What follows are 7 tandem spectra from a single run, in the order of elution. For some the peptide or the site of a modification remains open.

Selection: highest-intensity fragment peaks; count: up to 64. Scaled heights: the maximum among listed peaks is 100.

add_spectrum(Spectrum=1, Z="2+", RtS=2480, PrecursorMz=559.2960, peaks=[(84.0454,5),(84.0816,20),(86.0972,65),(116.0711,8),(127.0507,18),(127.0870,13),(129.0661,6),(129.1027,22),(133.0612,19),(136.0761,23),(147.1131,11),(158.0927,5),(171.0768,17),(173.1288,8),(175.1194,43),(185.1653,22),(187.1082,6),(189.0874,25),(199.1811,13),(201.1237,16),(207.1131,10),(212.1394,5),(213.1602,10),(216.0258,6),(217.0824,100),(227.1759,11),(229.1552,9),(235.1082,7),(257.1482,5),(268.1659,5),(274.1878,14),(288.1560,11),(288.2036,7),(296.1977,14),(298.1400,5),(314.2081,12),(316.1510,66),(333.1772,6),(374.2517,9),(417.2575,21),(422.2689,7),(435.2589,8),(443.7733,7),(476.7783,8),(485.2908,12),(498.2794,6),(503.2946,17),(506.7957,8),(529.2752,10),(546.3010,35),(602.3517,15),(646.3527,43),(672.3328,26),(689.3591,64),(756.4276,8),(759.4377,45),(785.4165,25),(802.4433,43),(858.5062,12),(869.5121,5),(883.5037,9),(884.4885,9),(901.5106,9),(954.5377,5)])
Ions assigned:
- 84.0454: imm E-H2O
- 84.0816: imm K-NH3
- 86.0972: imm L/I
- 158.0927: y1-NH3
- 175.1194: y1
- 185.1653: int VL-CO
- 189.0874: a2
- 213.1602: int VL
- 217.0824: b2
- 288.1560: a3
- 298.1400: b3-H2O
- 316.1510: b3
- 374.2517: y3
- 503.2946: y4
- 672.3328: y5-NH3
- 689.3591: y5
- 785.4165: y6-NH3
- 802.4433: y6
- 883.5037: y7-H2O
- 884.4885: y7-NH3
- 901.5106: y7
Best match: TDVLE(cam)EAKR, 0.75 or anything else, 0.25

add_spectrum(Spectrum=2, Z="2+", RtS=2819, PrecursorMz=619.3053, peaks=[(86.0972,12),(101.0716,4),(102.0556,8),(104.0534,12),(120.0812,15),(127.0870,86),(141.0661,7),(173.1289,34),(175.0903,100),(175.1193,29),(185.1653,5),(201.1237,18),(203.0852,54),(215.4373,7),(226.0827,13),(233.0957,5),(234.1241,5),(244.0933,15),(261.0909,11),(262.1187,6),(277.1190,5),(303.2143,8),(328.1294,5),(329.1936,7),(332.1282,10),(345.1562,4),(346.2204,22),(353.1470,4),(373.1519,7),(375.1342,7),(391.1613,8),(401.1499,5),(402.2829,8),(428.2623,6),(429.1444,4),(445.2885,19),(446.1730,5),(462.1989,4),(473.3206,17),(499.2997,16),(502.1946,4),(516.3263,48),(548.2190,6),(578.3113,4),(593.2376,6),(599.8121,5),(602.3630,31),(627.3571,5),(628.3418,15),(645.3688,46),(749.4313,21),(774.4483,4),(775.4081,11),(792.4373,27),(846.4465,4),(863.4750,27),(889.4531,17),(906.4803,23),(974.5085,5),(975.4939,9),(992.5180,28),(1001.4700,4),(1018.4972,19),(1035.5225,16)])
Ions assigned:
- 102.0556: imm E
- 104.0534: imm M
- 120.0812: imm F
- 175.0903: a2
- 175.1193: y1
- 203.0852: b2
- 226.0827: int EN-H2O
- 233.0957: int ME-CO
- 234.1241: int NF-CO
- 244.0933: int EN
- 261.0909: int ME
- 262.1187: int NF
- 277.1190: int FE
- 329.1936: y2-NH3
- 332.1282: b3
- 346.2204: y2
- 373.1519: int ENF-H2O
- 375.1342: int MEN
- 391.1613: int ENF
- 428.2623: y3-NH3
- 429.1444: b4-NH3
- 445.2885: y3
- 446.1730: b4
- 462.1989: int NFEA
- 499.2997: y4-NH3
- 516.3263: y4
- 593.2376: b5
- 627.3571: y5-H2O
- 628.3418: y5-NH3
- 645.3688: y5
- 775.4081: y6-NH3
- 792.4373: y6
- 889.4531: y7-NH3
- 906.4803: y7
- 1018.4972: y8-NH3
- 1035.5225: y8
Best match: AMENFEAVK(carb)R, 0.90
Modifications: carbamylation on K9

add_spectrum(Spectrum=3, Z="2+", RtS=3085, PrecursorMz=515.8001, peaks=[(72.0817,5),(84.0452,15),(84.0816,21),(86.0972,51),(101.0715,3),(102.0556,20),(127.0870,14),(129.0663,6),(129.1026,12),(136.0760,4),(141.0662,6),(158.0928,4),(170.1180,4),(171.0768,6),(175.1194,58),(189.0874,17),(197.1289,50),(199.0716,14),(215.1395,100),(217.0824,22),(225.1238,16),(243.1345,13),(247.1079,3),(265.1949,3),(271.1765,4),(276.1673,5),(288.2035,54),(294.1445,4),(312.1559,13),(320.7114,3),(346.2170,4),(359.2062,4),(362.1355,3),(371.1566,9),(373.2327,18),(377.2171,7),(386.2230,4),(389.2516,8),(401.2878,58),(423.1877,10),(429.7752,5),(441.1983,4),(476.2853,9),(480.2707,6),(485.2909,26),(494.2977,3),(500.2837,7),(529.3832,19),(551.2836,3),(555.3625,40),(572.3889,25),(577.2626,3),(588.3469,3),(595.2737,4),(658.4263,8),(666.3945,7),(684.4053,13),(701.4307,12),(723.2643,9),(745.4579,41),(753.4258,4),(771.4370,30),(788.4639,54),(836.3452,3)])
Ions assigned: nothing assigned
Best match: unidentified

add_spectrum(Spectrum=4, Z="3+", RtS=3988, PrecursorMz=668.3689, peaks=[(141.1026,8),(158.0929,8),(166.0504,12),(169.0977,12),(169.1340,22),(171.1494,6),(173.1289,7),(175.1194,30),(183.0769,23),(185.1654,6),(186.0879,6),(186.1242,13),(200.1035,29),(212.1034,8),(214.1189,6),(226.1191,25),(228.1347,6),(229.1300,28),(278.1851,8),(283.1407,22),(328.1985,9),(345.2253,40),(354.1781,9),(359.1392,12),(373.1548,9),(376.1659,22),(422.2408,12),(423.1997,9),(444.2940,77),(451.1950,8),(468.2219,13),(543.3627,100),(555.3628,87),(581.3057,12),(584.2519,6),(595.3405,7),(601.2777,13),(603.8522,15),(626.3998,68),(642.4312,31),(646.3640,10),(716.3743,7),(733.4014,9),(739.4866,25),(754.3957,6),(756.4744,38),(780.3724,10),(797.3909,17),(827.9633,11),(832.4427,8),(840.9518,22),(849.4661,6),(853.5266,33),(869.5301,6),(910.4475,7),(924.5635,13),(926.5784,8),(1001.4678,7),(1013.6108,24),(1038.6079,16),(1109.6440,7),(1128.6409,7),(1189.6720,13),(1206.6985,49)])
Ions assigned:
- 141.1026: int PA-CO
- 158.0929: y1-NH3
- 169.0977: int PA
- 175.1194: y1
- 186.0879: int AN
- 212.1034: b2-NH3
- 226.1191: int PQ
- 228.1347: int NL
- 229.1300: b2
- 278.1851: y5++
- 283.1407: int PAN
- 328.1985: y3-NH3
- 345.2253: y3
- 354.1781: int PANA
- 359.1392: b3-NH3
- 373.1548: int M(ox)PQ
- 376.1659: b3
- 422.2408: int PQPV
- 468.2219: int PANAN
- 555.3628: y5
- 581.3057: int PANANL
- 584.2519: b5-NH3
- 595.3405: y12-NH3++
- 601.2777: b5
- 603.8522: y12++
- 626.3998: y6
- 733.4014: b7-CH4SO
- 739.4866: y7
- 780.3724: b7-NH3
- 853.5266: y8
- 924.5635: y9
- 1038.6079: y10
- 1109.6440: y11
- 1189.6720: y12-NH3
- 1206.6985: y12
Best match: (carb)-GKM(ox)PQPVPANANLAPLVAR, 0.45 or GK(carb)M(ox)PQPVPANANLAPLVAR, 0.45

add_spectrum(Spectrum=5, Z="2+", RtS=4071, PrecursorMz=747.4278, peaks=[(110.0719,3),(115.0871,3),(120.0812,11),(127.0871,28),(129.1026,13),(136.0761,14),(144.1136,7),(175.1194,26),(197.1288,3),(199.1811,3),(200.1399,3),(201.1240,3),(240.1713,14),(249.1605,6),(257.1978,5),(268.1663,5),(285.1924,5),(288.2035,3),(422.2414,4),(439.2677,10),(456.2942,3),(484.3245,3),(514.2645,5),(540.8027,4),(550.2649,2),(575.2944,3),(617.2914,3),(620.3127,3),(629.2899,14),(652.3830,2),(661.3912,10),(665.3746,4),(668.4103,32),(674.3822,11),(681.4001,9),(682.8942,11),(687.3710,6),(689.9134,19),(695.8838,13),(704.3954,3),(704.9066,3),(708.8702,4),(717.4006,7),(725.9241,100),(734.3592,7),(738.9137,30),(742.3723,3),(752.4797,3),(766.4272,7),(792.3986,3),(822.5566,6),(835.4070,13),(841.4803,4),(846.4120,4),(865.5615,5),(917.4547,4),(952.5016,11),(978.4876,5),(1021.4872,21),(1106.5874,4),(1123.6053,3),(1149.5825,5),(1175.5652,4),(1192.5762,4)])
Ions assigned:
- 175.1194: y1
- 201.1240: a2
- 288.2035: y2
- 484.3245: y4
- 514.2645: b4
- 629.2899: b5
- 681.4001: y11-NH3++
- 689.9134: y11++
- 738.9137: precursor-NH3++
- 742.3723: b6
- 752.4797: y6
- 865.5615: y7
Best match: DLREDLPK(carb)PVLR, 0.90
Modifications: carbamylation on K8

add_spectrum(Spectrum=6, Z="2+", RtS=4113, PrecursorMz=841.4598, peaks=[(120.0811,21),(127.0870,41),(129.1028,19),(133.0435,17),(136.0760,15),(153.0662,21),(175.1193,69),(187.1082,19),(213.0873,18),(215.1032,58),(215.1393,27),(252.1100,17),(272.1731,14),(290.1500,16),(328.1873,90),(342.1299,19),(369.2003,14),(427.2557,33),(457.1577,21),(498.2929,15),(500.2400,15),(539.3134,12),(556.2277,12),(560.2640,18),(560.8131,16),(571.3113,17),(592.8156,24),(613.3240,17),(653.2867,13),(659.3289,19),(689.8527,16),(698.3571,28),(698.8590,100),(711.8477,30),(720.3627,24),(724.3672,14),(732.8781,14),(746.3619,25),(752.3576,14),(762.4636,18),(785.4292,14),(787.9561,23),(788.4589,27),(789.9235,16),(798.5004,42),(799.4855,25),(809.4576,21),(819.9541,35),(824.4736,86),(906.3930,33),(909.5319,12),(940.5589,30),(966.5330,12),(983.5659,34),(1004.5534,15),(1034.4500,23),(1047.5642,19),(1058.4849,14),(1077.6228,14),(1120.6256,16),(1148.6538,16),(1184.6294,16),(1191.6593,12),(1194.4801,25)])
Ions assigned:
- 175.1193: y1
- 187.1082: a2
- 215.1032: b2
- 328.1873: b3
- 427.2557: b4
- 498.2929: b5
- 560.8131: y10-CH4SO++
- 592.8156: y10++
- 809.4576: precursor-CH4SO++
- 983.5659: y9-CH4SO
- 1047.5642: y9
- 1120.6256: y10-CH4SO
- 1184.6294: y10
- 1191.6593: y11-CH4SO
Best match: DVLVAHGAAM(ox)LLK(carb)ER, 0.35 or anything else, 0.65

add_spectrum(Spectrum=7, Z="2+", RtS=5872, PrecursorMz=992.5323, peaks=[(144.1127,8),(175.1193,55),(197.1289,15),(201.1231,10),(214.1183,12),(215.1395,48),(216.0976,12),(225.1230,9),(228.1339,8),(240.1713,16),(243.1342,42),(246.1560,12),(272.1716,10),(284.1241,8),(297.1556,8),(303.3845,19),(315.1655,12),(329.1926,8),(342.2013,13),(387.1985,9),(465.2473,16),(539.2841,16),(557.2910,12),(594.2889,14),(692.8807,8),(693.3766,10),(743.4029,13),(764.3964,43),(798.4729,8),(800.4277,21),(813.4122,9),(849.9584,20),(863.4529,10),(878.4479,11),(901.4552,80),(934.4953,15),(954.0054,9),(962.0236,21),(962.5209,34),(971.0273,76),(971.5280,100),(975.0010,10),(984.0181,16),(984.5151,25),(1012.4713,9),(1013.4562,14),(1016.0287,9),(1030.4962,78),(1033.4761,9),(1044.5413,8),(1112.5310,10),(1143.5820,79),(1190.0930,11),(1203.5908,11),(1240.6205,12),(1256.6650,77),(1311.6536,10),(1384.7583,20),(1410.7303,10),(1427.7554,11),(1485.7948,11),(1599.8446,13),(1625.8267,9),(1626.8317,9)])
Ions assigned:
- 175.1193: y1
- 215.1395: a2
- 225.1230: b2-H2O
- 243.1342: b2
- 342.2013: b3
- 539.2841: b5-H2O
- 557.2910: b5
- 798.4729: b7
- 813.4122: y13-NH3++
- 984.0181: precursor-NH3++
- 984.5151: precursor-NH3++ iso1
- 1410.7303: y11-NH3
- 1427.7554: y11
- 1625.8267: y13-NH3
- 1626.8317: y13-NH3 iso1
Best match: EIVNTKLIEH(cam)GLEEFR, 0.15 or EIVNTKLIE(cam)HGLEEFR, 0.05 or EIVNTKLIEHGLEE(cam)FR, 0.05 or EIVNTKLIEHGLE(cam)EFR, 0.05 or anything else, 0.70

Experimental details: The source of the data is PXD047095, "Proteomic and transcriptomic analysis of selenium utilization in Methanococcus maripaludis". Source organism: Methanococcus maripaludis. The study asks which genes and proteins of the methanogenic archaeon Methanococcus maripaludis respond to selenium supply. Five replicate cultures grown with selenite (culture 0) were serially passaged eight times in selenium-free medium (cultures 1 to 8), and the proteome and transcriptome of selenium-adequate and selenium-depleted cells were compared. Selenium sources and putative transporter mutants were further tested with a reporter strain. Cell pellets lysed in urea/thiourea, reduced with DTT, alkylated with iodoacetamide, trypsin digested, ZipTip C18 desalted; nanoLC on Acclaim PepMap C18 with label-free DDA on a Q Exactive HF via NanoMate. Recorded for this sample: strain: JJ (DSM 2067); genome: CP026606; material: cells; medium: McSe medium. Digest: trypsin. Fragmentation | HCD.